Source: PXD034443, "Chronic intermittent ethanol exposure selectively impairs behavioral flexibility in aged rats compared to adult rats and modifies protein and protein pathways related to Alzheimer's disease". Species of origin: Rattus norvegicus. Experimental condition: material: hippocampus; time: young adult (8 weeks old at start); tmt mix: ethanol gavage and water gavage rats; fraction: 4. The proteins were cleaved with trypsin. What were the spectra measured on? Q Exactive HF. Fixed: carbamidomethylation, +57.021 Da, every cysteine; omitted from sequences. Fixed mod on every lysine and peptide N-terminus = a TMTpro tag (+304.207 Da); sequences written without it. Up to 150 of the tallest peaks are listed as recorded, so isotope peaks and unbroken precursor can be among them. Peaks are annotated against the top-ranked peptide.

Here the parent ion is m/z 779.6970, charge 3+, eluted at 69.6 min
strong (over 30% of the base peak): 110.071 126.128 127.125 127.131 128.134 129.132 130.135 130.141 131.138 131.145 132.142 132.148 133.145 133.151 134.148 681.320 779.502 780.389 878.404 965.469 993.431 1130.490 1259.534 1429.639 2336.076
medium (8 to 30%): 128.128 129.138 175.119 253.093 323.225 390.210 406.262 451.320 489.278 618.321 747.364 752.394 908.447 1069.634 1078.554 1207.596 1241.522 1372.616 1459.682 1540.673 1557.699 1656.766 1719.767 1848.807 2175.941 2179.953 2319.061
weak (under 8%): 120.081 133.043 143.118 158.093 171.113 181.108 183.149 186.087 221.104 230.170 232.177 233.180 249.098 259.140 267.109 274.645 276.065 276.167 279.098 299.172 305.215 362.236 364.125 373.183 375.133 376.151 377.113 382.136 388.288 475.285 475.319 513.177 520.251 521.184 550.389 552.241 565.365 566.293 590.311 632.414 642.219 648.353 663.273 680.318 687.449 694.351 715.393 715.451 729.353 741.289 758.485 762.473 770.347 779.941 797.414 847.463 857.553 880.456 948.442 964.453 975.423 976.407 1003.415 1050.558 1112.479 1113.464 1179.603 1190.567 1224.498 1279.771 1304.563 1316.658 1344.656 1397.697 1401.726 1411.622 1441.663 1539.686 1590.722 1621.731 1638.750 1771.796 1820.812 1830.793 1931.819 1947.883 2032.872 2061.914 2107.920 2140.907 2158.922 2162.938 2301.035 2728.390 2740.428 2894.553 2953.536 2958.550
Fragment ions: 110.071 imm H, 126.128 reporter ion, 127.125 reporter ion, 127.131 reporter ion, 128.128 reporter ion, 128.134 reporter ion, 129.132 reporter ion, 129.138 reporter ion, 130.135 reporter ion, 130.141 reporter ion, 131.138 reporter ion, 131.145 reporter ion, 132.142 reporter ion, 132.148 reporter ion, 133.043 imm C(cam), 133.145 reporter ion, 133.151 reporter ion, 134.148 reporter ion, 143.118 internal GL-CO, 158.093 y1-NH3, 171.113 internal GL, 175.119 y1, 186.087 internal QG, 249.098 internal EH-H2O, 253.093 internal HD, 259.140 y2-NH3, 267.109 internal EH, 276.065 internal CD, 276.167 y2, 299.172 internal QGL, 305.215 intact tag, 364.125 internal EHD-H2O, 373.183 y3-NH3, 375.133 internal CDV, 382.136 internal EHD, 390.210 y3, 406.262 b1, 489.278 y4, 513.177 internal EHDM, 566.293 b2, 618.321 y5, 681.320 b3, 729.353 y6-H2O, 747.364 y6, 770.347 y13-H2O++, 878.404 y7, 880.456 a5, 908.447 b5, 948.442 b6-NH3, 965.469 b6, 975.423 y8-H2O, 976.407 y8-NH3, 993.431 y8, 1050.558 a7, 1078.554 b7, 1112.479 y9-H2O, 1113.464 y9-NH3, 1130.490 y9, 1179.603 a8, 1190.567 b8-NH3, 1207.596 b8, 1241.522 y10-H2O, 1259.534 y10, 1316.658 a9, 1344.656 b9, 1372.616 y11, 1411.622 y12-H2O, 1429.639 y12, 1441.663 b10-H2O, 1459.682 b10, 1539.686 y13-H2O, 1540.673 y13-NH3, 1557.699 y13, 1590.722 b11, 1638.750 y14-H2O, 1656.766 y14, 1719.767 b12, 1771.796 y15, 1820.812 a13, 1830.793 b13-H2O, 1848.807 b13, 1931.819 y16, 1947.883 b14, 2061.914 b15
Sequence: TCDVQGLEHDMEEVNTR
Probability correct: 99%
PTMs: only the fixed ones
Molecular formula: C88[13C]7H154N26[15N]2O36S2
Theoretical neutral mass: 2336.0697 Da
Share of listed intensity explained: 78%
Bonds covered: 16 of 16
Measured neutral mass: 2336.069 Da
Residues the ladder does not order: none